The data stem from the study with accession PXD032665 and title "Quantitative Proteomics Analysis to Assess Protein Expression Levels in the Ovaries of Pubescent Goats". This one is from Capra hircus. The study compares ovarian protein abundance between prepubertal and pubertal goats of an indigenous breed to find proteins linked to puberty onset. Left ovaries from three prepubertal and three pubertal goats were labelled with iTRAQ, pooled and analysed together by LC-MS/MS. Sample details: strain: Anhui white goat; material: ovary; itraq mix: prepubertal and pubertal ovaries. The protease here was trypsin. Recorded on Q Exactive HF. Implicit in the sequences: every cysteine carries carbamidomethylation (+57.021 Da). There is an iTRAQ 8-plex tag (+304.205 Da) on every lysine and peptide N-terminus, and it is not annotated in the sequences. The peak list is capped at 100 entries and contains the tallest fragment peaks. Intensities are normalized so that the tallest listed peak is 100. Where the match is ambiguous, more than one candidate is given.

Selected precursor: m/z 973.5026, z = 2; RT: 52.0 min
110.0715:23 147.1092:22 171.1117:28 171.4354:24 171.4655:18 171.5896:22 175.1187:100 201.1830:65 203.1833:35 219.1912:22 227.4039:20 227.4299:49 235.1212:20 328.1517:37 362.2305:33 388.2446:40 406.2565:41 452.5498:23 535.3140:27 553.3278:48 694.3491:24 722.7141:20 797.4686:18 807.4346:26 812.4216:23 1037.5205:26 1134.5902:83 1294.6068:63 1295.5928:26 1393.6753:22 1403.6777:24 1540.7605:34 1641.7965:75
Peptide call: TFVCPTEIVAFSDR, 99%
Matched intensity: 50%; Cleavages seen: 8 of 13; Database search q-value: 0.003; Measured neutral mass: 1944.991 Da; Termini: one end was not made by the enzyme
Peak labels:
  175.1187 y1
  694.3491 y6
  807.4346 y7
  1037.5205 y9
  1134.5902 y10
  1294.6068 y11
  1393.6753 y12
  1540.7605 y13
  406.2565 b1
  553.3278 b2
  812.4216 b4
  535.3140 b2-H2O
  171.1117 VA internal
  328.1517 PTE internal